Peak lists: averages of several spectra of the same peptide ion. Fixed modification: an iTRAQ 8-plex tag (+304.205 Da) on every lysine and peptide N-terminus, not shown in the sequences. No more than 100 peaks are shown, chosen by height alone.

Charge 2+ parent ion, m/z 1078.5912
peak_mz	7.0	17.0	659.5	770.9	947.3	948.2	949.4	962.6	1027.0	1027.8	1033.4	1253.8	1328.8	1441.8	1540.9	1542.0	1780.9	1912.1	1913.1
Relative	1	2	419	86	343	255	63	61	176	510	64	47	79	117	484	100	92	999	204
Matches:
  ALGLPN(deam)AIDGTLVGNLSPE (0.90)
Modified residues: deamidation on N6
Theoretical neutral mass: 2155.1679 Da
Backbone bonds with an ion: 6 of 18
From protein: Thiamine thiazole synthase, chloroplastic (THI1, Q38814)
Position in protein: 317-335
Organism: Arabidopsis thaliana
Residues whose order the peaks leave open: L2-L4, P5-T11, G14-S17, P18-E19
Explained peaks:
  1780.9 y18
  659.5 b4
  1328.8 b11
  1441.8 b12 +L
  1540.9 b13 +V
  1912.1 b17
  1027.8 a8
  1542.0 b13 iso1
  1913.1 b17 iso1

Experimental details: Material from Arabidopsis thaliana was analysed. Ion dissociation was performed by CID. Expect fragment mass errors of up to 0.5 m/z.